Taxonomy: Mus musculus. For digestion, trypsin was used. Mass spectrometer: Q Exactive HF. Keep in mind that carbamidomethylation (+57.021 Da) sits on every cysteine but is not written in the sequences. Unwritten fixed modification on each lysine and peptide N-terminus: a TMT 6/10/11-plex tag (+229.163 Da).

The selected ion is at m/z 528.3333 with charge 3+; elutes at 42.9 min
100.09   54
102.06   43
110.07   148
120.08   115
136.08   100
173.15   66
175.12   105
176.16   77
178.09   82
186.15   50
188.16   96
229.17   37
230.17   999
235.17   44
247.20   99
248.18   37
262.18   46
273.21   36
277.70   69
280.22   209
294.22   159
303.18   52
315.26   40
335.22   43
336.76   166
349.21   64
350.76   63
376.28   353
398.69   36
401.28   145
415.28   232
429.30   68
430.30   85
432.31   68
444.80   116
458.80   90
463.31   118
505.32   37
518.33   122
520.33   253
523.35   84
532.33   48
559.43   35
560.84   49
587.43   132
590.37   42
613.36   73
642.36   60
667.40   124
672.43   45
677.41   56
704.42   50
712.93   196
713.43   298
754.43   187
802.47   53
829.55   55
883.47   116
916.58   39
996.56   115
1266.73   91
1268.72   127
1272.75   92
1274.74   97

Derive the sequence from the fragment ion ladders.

The precursor m/z of 528.3333 at charge 3+ translates to a neutral mass of 1581.978 Da.

y ions: C-terminus first, starting mass water plus a proton (19.018):
y1 376.28: +357.26 = K(+229.16)
y2 463.31: +87.03 = S
y3 520.33: +57.02 = G
y4 667.40: +147.07 = F
y5 754.43: +87.03 = S
y6 883.47: +129.04 = E
y7 996.56: +113.09 = L/I
From the final y ion to the whole peptide (MH+): 586.43 = K(+229.16) with the terminal +229.16

b series, N-terminal end first, starting from the mass of a proton (1.007):
b1 587.43: +586.42 = K(+229.16) with the terminal +229.16
b3 829.55: +242.12 = a mass that would fit E + L/I, or N + Q
b4 916.58: +87.03 = S

KIESFGSK, calculated mass 1581.970 Da, is the peptide that was matched. Note that the steps do not separate L from I.

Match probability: 0.99
Ion assignments: 376.28 [y1 +K], 463.31 [y2 +S], 520.33 [y3 +G], 667.40 [y4 +F], 754.43 [y5 +S], 883.47 [y6 +E], 996.56 [y7 +I], 587.43 [b1 +K], 294.22 [b1^2+], 350.76 [b2^2+ +I], 829.55 [b3 +E], 415.28 [b3^2+], 916.58 [b4 +S], 458.80 [b4^2+], 532.33 [b5^2+ +F], 560.84 [b6^2+ +G], 559.43 [a1], 102.06 [imm. E], 120.08 [imm. F], 230.17 [whole tag]